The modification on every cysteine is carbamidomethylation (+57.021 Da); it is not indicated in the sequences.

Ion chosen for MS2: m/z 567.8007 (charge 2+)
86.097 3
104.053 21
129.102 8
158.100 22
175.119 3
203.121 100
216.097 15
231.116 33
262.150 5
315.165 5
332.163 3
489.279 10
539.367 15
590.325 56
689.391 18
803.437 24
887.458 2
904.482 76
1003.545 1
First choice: MVTNVTNLSR
Confidence: very high, 99%
Calculated mass: 1133.5863 Da
Mass error: +0.5 ppm
Bonds covered: 8 of 9
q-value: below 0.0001
Protein: Succinate dehydrogenase hydrophobic membrane anchor subunit (sdhD, Q88FA6)
Position in protein: 1-10
Species: Pseudomonas putida
Precursor neutral mass: 1133.587 Da
Peak annotations: 175.119 y1 +R | 262.150 y2 +S | 489.279 y4 +NL | 590.325 y5 +T | 689.391 y6 +V | 803.437 y7 +N | 904.482 y8 +T | 1003.545 y9 +V | 231.116 b2 +MV | 332.163 b3 +T | 887.458 y8-17 | 203.121 a2 | 216.097 internal TN | 315.165 internal VTN | 86.097 imm L/I | 104.053 imm M

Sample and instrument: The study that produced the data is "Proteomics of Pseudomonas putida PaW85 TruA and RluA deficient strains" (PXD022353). The sample was prepared from Pseudomonas putida KT2440. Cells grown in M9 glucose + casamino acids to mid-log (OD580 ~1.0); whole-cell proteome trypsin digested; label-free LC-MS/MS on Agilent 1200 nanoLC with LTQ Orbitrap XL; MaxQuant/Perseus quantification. Conditions of this sample: strain: PaW85 (KT2440 isogenic); material: whole cells; genotype: wild type; medium: M9 glucose + casamino acids; time: mid-log phase. Peptides were produced with trypsin as the protease. Run on LTQ Orbitrap XL.